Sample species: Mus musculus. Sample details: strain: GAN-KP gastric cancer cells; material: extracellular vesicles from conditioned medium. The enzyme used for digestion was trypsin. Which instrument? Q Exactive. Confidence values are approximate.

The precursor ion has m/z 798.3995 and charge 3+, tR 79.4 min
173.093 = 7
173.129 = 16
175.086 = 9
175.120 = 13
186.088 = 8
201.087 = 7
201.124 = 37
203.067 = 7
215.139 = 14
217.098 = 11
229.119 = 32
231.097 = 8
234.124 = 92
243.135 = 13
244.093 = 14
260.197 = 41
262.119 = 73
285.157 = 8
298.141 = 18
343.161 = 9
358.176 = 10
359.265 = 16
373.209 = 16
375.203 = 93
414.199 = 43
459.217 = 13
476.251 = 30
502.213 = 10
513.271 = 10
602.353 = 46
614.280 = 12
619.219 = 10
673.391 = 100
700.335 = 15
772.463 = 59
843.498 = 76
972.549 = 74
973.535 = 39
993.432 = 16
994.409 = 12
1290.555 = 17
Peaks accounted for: 260.197 y2 | 359.265 y3 | 602.353 y5 | 673.391 y6 | 772.463 y7 | 843.498 y8 | 972.549 y9 | 262.119 b2 | 375.203 b3 | 476.251 b4 | 993.432 b9 | 358.176 b3-NH3 | 459.217 b4-NH3 | 1290.555 b12-H2O | 234.124 a2 | 173.093 internal EA-CO | 173.129 internal SI-CO | 186.088 internal AN | 201.087 internal EA | 201.124 internal SI | 203.067 internal DS | 215.139 internal LT | 229.119 internal DL | 231.097 internal TE | 243.135 internal IE | 244.093 internal NE | 285.157 internal VAN | 343.161 internal NEV | 414.199 internal VANE
Call: NFLTEDSADLDSIEAVANEVLK
Reliability: 99%
Formula: C103H165N25O40 | Calculated monoisotopic mass: 2392.1646 Da | Backbone bonds with an ion: 11 of 21 | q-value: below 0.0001 | Protein match: Laminin subunit beta-1 (Lamb1, P02469) | Protein positions: 1509-1530 | Taxon: Mus musculus | Order taken from the database: N1-F2, E5-D9, L10-I13, N18-E19, L21-K22